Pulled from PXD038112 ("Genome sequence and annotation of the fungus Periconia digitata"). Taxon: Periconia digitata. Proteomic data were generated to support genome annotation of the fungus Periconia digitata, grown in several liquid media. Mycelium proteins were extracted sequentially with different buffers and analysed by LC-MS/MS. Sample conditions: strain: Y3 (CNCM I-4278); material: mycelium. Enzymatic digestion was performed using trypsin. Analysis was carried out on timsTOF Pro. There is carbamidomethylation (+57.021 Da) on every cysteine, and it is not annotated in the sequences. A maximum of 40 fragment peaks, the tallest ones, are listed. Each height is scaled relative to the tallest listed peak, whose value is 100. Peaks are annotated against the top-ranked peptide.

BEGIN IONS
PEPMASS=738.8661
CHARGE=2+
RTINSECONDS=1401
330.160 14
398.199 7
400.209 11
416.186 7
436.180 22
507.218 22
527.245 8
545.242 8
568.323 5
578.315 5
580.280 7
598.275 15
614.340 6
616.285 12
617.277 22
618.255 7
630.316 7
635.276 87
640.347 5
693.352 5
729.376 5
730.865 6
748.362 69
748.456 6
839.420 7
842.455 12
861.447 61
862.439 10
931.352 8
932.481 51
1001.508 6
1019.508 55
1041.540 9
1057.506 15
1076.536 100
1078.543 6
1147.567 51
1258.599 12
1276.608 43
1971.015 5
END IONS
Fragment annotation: {"330.16": "b3", "436.18": "y3", "507.22": "y4", "527.25": "b6-H2O", "545.24": "b6", "598.28": "b7-H2O", "616.29": "b7", "617.28": "y5-H2O", "618.26": "y5-NH3", "635.28": "y5", "729.38": "b8", "748.36": "y6", "842.46": "b9", "861.45": "y7", "932.48": "y8", "1001.51": "y9-H2O", "1019.51": "y9", "1041.54": "b11", "1076.54": "y10", "1147.57": "y11", "1258.60": "y12-H2O", "1276.61": "y12"}
Putative peptide: SIEAGSALIQACEK (confidence 0.99)
Modified residues: only the fixed ones
Elemental formula: C61H105N17O23S
Calculated monoisotopic mass: 1475.7290 Da
Precursor error: -7.7 ppm
Matched intensity: 85%
Cleavages seen: 10 of 13
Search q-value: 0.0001
Residues the ladder does not order: S1-I2, C12-K14